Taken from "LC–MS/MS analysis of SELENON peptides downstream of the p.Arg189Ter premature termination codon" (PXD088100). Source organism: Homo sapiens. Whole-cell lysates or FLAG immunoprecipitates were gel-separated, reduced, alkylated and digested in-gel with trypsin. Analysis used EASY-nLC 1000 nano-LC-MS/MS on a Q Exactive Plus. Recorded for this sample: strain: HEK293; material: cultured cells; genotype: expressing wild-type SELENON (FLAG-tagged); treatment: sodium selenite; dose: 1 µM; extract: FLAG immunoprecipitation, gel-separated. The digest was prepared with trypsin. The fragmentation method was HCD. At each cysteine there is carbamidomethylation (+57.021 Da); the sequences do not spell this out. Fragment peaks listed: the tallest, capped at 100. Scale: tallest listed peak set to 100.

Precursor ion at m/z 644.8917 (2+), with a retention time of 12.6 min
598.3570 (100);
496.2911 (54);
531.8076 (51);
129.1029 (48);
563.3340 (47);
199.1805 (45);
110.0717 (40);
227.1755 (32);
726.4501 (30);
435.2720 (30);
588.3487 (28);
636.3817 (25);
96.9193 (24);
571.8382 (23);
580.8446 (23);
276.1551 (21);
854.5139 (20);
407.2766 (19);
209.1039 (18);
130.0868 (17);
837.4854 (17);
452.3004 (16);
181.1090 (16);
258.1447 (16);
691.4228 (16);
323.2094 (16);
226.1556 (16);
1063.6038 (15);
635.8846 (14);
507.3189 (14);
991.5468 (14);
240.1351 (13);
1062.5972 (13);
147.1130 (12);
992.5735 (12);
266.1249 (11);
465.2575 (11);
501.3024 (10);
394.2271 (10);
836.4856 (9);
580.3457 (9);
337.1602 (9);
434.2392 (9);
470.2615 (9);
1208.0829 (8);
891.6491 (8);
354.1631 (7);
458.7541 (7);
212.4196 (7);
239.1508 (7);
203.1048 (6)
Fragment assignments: y1 147.1130, y2 276.1551, y4 501.3024, y5 598.3570, y6 726.4501, y7 854.5139, y8^2+ 496.2911, y9 1062.5972, y9^2+ 531.8076, y10^2+ 588.3487, b2 227.1755, b4 435.2720, b5 563.3340, b6 691.4228, b9^2+ 507.3189, b10^2+ 571.8382, y1-H2O 129.1029, y1-NH3 130.0868, y2-H2O 258.1447, y5-H2O 580.3457, y7-NH3 837.4854, a2 199.1805, a4 407.2766, precursor-H2O^2+ 635.8846, precursor-NH3^2+ 636.3817, int(AH-CO) 181.1090, int(AH) 209.1039, int(KP) 226.1556, int(HQ) 266.1249, int(KPP) 323.2094, int(AHQ) 337.1602, int(AHQK) 465.2575, immonium H 110.0717, y9 iso1 1063.6038
Assignment: LLAHQKPPKEK
Assignment confidence: confident
Not ruled out: none close
Monoisotopic mass: 1287.7663 Da
Backbone bonds with an ion: 9 of 10
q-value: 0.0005
Source protein: ATP-dependent 6-phosphofructokinase, liver type (PFKL, P17858)
Position in protein: 387-397
Taxon: Homo sapiens
Order taken from the database: P8-K9